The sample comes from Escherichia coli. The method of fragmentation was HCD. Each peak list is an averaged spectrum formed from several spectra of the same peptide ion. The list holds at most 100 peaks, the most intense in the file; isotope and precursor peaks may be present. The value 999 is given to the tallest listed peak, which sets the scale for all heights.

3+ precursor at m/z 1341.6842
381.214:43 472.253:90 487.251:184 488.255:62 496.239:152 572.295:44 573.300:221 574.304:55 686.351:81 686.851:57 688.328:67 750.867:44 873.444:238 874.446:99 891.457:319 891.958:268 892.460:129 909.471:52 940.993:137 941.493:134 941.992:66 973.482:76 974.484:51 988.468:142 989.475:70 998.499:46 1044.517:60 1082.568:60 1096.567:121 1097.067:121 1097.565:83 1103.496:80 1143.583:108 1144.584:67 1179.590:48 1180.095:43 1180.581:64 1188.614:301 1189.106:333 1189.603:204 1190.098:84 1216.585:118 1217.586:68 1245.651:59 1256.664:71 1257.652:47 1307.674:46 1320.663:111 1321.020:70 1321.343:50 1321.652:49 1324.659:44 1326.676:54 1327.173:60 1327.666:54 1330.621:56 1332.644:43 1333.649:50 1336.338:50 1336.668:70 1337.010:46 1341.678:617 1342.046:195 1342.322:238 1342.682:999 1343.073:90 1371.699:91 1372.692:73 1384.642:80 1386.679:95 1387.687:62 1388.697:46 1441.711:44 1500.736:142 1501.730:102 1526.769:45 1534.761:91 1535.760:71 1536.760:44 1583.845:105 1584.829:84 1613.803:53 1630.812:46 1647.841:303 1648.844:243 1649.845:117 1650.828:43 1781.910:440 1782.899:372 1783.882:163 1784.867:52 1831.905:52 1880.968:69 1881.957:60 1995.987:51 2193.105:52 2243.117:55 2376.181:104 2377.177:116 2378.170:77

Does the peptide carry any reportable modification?
Yes - oxidation on M7.

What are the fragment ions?
y4 472.253 | y5 573.300 | y6 688.328 | y8 873.444 | y9 988.468 | y10 1103.496 | y11 1216.585 | y13 1386.679 | y14 1500.736 | y14²⁺ 750.867 | y15 1613.803 | y17 1781.910 | y17²⁺ 891.457 | y18 1880.968 | y18²⁺ 940.993 | y19 1995.987 | y19²⁺ 998.499 | y21²⁺ 1096.567 | y23 2376.181 | y23²⁺ 1188.614 | y25²⁺ 1326.676 | b9 973.482 | b9²⁺ 487.251 | b10 1044.517 | b11 1143.583 | b11²⁺ 572.295 | b12 1256.664 | b13 1371.699 | b13²⁺ 686.351 | b14 1534.761 | b15 1647.841 | b17 1831.905 | y23-H2O²⁺ 1179.590 | b9-CH4SO 909.471 | b15-CH4SO 1583.845 | b15-NH3 1630.812 | prec³⁺ 1341.678 | int(PSPV) 381.214 | int(PSPVD) 496.239 | y5+i 574.304 | b13²⁺+i 686.851 | y8+i 874.446 | y17²⁺+i 891.958 | y17²⁺+2i 892.460 | y18²⁺+i 941.493 | y18²⁺+2i 941.992 | b9+i 974.484 | y9+i 989.475 | y21²⁺+i 1097.067 | y21²⁺+2i 1097.565 | b11+i 1144.584 | y23-H2O²⁺+i 1180.095 | y23-H2O²⁺+2i 1180.581 | y23²⁺+i 1189.106 | y23²⁺+2i 1189.603 | y23²⁺+3i 1190.098 | y11+i 1217.586 | b12+i 1257.652 | y25²⁺+i 1327.173 | y25²⁺+2i 1327.666 | b13+i 1372.692 | y13+i 1387.687 | y13+2i 1388.697 | y14+i 1501.730 | b14+i 1535.760 | b14+2i 1536.760 | b15-CH4SO+i 1584.829 | b15+i 1648.844 | b15+2i 1649.845 | b15+3i 1650.828 | y17+i 1782.899 | y17+2i 1783.882 | y17+3i 1784.867 | y18+i 1881.957 | y23+i 2377.177 | y23+2i 2378.170

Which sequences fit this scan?
  NKGVQAM(ox)LDAVIDYLPSPVDVPAINGILDDGKDTPAER, 99%

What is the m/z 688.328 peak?
Assignment for m/z 688.328: y6, i.e. the last 6 residues (DTPAER), charge 1+.